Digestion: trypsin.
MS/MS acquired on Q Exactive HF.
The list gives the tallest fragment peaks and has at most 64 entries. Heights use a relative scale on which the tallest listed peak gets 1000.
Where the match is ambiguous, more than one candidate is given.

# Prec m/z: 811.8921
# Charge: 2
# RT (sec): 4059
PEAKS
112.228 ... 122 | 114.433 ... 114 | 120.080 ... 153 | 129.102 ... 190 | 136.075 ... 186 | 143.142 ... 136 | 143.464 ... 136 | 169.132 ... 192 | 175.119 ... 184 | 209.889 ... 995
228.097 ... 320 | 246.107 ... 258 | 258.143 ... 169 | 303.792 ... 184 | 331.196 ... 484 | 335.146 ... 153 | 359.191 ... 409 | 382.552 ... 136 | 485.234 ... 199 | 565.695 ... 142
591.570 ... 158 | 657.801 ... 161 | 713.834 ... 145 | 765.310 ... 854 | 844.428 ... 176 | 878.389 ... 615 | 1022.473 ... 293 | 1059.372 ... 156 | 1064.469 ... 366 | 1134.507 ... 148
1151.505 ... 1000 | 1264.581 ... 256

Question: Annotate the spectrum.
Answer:
175.119	y1+
228.097	b3-H2O+
246.107	b3+
258.143	int SGL
331.196	a4+
335.146	y2+
359.191	b4+
765.310	y6+
878.389	y7+
1064.469	y8+
1151.505	y9+
1264.581	y10+

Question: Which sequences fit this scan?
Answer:
1) TSGLISWLGNMQC[Carbamidomethyl]R - 0.99

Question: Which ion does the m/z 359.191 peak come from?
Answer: The signal at m/z 359.191 corresponds to b4+, namely the first 4 residues (TSGL), charge 1+.

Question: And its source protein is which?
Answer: Scavenger receptor cysteine-rich type 1 protein M130-like (LOC116298748, A0A6P8ID18, Actinia tenebrosa), residues 918 to 931.

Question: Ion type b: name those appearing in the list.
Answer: b3 and b4.